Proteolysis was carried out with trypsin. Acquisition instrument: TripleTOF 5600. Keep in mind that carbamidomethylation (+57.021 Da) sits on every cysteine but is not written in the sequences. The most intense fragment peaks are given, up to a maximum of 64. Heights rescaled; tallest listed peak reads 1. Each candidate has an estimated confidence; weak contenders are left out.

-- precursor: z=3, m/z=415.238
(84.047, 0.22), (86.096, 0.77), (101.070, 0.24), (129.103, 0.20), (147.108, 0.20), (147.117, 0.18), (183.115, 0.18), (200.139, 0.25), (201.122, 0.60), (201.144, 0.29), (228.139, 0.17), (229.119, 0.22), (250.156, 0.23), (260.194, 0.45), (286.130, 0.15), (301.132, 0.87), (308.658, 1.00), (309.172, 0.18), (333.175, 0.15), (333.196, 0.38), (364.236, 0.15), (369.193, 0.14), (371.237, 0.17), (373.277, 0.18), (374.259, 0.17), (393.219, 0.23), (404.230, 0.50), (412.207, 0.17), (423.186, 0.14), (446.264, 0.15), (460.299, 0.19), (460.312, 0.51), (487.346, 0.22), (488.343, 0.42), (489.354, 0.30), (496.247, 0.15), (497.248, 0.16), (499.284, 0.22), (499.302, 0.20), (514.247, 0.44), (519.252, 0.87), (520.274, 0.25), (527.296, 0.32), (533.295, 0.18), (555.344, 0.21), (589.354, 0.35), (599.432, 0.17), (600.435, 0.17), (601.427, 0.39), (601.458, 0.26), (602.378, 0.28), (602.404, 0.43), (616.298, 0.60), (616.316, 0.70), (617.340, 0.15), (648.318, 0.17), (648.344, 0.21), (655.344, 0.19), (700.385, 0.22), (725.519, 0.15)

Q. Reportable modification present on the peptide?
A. Nope.

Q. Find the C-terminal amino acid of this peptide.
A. Lysine, symbol K.

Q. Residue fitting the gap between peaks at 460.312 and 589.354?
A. The observed gap, 129.042, agrees with the residue mass of glutamate (E), 129.043.

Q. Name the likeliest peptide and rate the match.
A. YHILQESLIK
Estimated confidence: almost certain

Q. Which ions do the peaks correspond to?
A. Imm-L/I at 86.10 | Imm-Q at 101.07 | y1-H2O at 129.10 | y2 at 260.19 | b2 at 301.13 | HIL internal at 364.24 | y3 at 373.28 | y4 at 460.31 | a4 at 499.30 | b4 at 527.30 | y5 at 589.35 | b5 at 655.34 | y6-NH3 at 700.39

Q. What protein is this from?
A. Myotubularin-related protein 9 (MTMR9, Q96QG7), residues 271 to 280.

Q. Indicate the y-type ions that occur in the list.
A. y2, y3, y4 and y5.

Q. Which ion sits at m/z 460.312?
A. The m/z 460.312 peak is y4, meaning the last 4 residues (SLIK), charge 1+.

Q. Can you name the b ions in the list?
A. b2, b4 and b5.